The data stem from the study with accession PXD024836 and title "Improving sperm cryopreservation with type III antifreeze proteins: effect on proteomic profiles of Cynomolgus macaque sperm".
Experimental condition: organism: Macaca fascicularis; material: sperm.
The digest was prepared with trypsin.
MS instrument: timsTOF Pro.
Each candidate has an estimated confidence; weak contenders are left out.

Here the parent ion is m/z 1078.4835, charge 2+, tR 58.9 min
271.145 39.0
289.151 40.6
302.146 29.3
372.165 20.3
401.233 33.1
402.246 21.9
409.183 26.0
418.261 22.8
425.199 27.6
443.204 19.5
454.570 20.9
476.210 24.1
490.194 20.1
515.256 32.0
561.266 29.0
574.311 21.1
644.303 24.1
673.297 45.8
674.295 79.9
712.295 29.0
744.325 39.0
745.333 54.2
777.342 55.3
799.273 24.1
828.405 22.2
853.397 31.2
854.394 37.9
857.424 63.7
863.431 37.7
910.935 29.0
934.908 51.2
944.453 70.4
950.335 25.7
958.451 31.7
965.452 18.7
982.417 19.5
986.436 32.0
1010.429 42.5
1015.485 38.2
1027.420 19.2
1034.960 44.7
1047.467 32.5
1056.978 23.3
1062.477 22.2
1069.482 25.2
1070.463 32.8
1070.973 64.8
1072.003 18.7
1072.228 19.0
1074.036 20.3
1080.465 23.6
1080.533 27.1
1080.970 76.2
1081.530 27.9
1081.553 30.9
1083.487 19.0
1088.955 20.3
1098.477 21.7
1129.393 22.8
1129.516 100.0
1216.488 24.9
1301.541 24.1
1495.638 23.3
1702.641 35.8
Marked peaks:
302.146  y2
673.297  y5
744.325  y6
857.424  y7
944.453  y8
1015.485  y9
1129.516  y10
934.908  y16^2
401.233  b4
561.266  b5
777.342  b7
1027.420  b9
644.303  b6-H2O
1069.482  parent-H2O^2
490.194  int. LC[Carbamidomethyl]TD
Possible peptides:
1. TSVLC[Carbamidomethyl]TDSYNASLAAYHPW (99%)
Modifications: carbamidomethylation on C5; Elemental formula: C96H138N24O31S; Calculated mass: 2154.9681 Da; Precursor error: -7.2 ppm; Share of listed intensity explained: 30%; Bonds covered: 11 of 18; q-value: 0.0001; Neutral mass: 2154.952 Da